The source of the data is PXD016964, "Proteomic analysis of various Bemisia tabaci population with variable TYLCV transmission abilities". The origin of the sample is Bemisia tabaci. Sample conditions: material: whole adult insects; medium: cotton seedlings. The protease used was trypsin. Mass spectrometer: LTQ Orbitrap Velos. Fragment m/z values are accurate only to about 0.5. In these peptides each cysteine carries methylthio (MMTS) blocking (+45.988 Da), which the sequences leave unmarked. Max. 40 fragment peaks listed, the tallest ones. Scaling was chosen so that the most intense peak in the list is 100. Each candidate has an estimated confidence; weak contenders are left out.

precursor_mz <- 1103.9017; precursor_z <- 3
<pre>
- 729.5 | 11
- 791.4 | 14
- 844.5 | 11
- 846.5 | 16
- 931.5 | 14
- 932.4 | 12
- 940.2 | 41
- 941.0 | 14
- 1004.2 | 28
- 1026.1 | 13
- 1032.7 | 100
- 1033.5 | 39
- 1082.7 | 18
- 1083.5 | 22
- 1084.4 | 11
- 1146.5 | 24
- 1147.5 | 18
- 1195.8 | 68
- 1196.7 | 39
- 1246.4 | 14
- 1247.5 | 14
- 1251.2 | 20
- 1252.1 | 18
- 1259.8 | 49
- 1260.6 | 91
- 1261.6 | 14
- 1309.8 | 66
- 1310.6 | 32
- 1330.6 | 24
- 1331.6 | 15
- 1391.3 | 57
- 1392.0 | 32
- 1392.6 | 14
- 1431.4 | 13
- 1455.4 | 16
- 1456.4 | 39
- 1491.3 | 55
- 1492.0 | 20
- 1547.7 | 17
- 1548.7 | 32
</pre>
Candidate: SQIAEYVEYYGGAGIQHIALNTSDIIQSIR (near certain, 99%)
Modified residues: none
Elemental formula: C147H229N39O48
Monoisotopic mass: 3308.6677 Da
Error: +4.7 ppm
Explained intensity: 71%
Backbone bonds with an ion: 16 of 29
Observed mass: 3308.683 Da
Residues whose order the peaks leave open: S1-Q2, A4-E5, G12-A13, G14-I18, N21-T22, I25-R30
Assignments:
<pre>
- 729.5 | 11 y6
- 791.4 | 14 b7
- 844.5 | 11 y7
- 846.5 | 16 unknown
- 931.5 | 14 y8
- 932.4 | 12 unknown
- 940.2 | 41 y17++
- 941.0 | 14 unknown
- 1004.2 | 28 y19++
- 1026.1 | 13 b19++
- 1032.7 | 100 y9 or y20++
- 1033.5 | 39 unknown
- 1082.7 | 18 b20++
- 1083.5 | 22 b9
- 1084.4 | 11 b9 M+1
- 1146.5 | 24 y10
- 1147.5 | 18 y10 M+1
- 1195.8 | 68 y22++
- 1196.7 | 39 unknown
- 1246.4 | 14 b10
- 1247.5 | 14 b10 M+1
- 1251.2 | 20 y23-H2O++
- 1252.1 | 18 unknown
- 1259.8 | 49 y11
- 1260.6 | 91 y23++
- 1261.6 | 14 unknown
- 1309.8 | 66 y24++
- 1310.6 | 32 unknown
- 1330.6 | 24 y12
- 1331.6 | 15 y12 M+1
- 1391.3 | 57 y25++
- 1392.0 | 32 unknown
- 1392.6 | 14 unknown
- 1431.4 | 13 b13
- 1455.4 | 16 unknown
- 1456.4 | 39 unknown
- 1491.3 | 55 y27++
- 1492.0 | 20 unknown
- 1547.7 | 17 y28++
- 1548.7 | 32 unknown
</pre>